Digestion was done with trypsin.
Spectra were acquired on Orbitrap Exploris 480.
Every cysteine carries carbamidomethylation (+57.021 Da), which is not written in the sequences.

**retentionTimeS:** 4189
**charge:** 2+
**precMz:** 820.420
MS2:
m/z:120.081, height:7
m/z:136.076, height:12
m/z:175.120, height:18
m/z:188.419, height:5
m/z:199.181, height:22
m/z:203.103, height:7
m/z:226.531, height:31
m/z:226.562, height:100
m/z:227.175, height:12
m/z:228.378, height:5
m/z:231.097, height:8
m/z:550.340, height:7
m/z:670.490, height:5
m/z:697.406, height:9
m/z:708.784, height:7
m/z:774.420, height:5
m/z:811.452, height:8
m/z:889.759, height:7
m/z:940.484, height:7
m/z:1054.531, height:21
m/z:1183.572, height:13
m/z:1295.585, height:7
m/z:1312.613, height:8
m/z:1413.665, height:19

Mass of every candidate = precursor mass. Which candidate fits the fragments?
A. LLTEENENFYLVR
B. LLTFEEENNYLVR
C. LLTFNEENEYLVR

Best fit: A

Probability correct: 0.99
Assigned peaks: 199.18: a2, 1054.53: y8, 1413.67: y11, 175.12: y1, 1183.57: y9, 227.18: b2, 136.08: imm. Y, 697.41: y5, 1312.61: y10, 231.10: int. TE, 811.45: y6, 203.10: int. TE-CO, 550.34: y4, 120.08: imm. F, 940.48: y7, 1295.59: y10-NH3